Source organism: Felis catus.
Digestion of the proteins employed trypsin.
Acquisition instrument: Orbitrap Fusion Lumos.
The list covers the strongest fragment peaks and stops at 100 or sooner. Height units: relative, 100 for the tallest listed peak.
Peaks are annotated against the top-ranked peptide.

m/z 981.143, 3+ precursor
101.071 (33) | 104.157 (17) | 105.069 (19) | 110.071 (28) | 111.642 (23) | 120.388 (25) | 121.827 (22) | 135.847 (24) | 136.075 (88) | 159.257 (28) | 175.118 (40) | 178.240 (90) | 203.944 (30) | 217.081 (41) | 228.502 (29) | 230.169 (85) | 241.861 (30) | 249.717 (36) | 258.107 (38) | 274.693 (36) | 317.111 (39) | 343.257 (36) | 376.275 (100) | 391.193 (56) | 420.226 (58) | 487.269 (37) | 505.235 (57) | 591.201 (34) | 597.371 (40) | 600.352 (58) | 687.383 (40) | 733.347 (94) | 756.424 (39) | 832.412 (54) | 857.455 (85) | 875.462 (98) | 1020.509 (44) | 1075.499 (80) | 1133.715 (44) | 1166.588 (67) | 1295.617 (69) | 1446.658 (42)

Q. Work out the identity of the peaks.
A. 175.118 (y1) | 391.193 (y3) | 505.235 (y4) | 733.347 (y6) | 832.412 (y7) | 1075.499 (y9) | 1446.658 (y12) | 487.269 (b2) | 600.352 (b3) | 687.383 (b4) | 875.462 (b6) | 1166.588 (b8) | 1295.617 (b9) | 857.455 (b6-H2O) | 1020.509 (b7-H2O) | 217.081 (int SE) | 258.107 (int QE) | 101.071 (imm. Q) | 136.075 (imm. Y) | 230.169 (whole tag)

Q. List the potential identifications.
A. (tmt)-QELSTSYQELSEELDQVVENSER 0.99

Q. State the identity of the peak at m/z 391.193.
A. The identity of the m/z 391.193 peak is y3: the last 3 residues (SER), charge 1+.

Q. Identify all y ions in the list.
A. y1, y3, y4, y6, y7, y9 and y12.